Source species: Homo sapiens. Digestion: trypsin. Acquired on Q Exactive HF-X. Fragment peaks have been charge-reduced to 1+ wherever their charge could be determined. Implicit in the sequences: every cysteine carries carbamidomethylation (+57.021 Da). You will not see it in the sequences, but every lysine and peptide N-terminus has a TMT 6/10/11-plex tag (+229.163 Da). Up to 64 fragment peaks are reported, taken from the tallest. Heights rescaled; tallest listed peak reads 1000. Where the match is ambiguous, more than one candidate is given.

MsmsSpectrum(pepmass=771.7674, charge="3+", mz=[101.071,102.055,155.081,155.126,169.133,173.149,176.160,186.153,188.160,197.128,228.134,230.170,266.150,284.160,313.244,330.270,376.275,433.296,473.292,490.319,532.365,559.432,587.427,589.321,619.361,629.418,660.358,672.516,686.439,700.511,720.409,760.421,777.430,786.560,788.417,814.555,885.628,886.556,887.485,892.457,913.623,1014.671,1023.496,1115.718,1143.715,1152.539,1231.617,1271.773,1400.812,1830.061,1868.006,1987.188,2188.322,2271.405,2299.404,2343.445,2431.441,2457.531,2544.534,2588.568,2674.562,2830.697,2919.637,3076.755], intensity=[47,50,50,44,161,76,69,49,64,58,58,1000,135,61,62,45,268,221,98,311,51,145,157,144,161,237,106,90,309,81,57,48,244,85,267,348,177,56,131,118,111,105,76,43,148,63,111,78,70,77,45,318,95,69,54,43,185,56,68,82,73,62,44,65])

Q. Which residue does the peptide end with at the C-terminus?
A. Lysine, i.e. K.

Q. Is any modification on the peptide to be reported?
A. None.

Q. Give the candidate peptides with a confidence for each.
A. MLDAQVQTDPVSIGPVGK
Probability: 99%

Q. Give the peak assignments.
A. cleaved tag (230.170) | y5 (686.439) | y1 (376.275) | b5 (788.417) | y4 (629.418) | y2 (433.296) | b3 (589.321) | internal PVS-H2O (266.150) | b6 (887.485) | b9 (1231.617) | b4 (660.358) | internal PVS (284.160) | y7 (886.556) | y3 (532.365) | a5 (760.421) | imm Q (101.071)

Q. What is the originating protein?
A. Breast carcinoma-amplified sequence 1 (BCAS1, O75363), residues 565 to 582.

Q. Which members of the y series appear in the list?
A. y1, y2, y3, y4, y5 and y7.

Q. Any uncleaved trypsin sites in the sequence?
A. No.